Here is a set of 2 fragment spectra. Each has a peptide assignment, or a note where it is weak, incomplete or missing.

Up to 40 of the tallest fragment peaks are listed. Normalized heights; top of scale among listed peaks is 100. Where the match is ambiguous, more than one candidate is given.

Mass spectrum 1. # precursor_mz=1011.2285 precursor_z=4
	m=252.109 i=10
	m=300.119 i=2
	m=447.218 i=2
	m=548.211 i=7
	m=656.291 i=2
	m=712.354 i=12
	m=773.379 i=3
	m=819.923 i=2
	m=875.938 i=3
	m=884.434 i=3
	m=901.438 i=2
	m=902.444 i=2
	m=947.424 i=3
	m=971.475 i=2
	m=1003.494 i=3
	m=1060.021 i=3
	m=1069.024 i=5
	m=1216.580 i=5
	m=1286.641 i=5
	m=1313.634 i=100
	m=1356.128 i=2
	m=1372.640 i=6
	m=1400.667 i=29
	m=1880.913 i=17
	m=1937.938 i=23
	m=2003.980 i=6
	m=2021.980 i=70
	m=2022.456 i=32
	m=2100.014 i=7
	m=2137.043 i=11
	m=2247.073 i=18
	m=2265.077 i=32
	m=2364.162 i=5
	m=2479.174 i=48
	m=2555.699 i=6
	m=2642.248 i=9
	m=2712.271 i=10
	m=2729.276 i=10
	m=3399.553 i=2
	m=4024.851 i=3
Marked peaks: y7 (773.379); y8 (901.438); y11 (1216.580); y12 (1313.634); y13 (1400.667); b5 (548.211); b13 (1286.641); b14^2 (712.354); b18 (1880.913); b19 (1937.938); b22 (2265.077); b23 (2364.162); b24 (2479.174); b25 (2642.248); b26 (2729.276); b22-H2O (2247.073); b26-H2O^2 (1356.128); int SPD (300.119); int PSDIQD (656.291); y8 M+1 (902.444)
Call: (-17.03)-QSPDHPTLGASVLHITENGPTEVDYSPSDIQDSSLSHK
Est. probability: 0.90
Next best: none in contention
PTMs: cyclisation to pyroglutamate on the N-terminus | Monoisotopic mass: 4040.8876 Da | Precursor neutral mass: 4040.885 Da

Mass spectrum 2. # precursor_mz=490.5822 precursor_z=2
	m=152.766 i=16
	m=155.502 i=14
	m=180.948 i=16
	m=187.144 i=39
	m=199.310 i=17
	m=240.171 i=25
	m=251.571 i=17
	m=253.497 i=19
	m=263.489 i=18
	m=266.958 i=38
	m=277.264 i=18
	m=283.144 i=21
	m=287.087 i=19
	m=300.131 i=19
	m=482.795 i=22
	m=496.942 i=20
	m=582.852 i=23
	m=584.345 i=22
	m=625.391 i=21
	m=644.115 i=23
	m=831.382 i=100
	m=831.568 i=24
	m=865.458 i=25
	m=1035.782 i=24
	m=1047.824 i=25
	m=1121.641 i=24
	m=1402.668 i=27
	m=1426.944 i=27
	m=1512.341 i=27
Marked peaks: no assignments
Call: no peptide assigned
Precursor neutral mass: 979.150 Da

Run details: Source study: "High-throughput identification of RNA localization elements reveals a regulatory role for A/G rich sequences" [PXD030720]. Sample organism: Mus musculus. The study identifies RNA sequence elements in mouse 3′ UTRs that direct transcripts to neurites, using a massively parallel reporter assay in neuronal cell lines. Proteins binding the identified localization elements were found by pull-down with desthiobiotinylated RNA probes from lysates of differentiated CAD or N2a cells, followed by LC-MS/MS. The protease used was trypsin. The instrument was Q Exactive HF. Processing: isotope clusters collapsed and converted to charge 1; other peaks left as measured.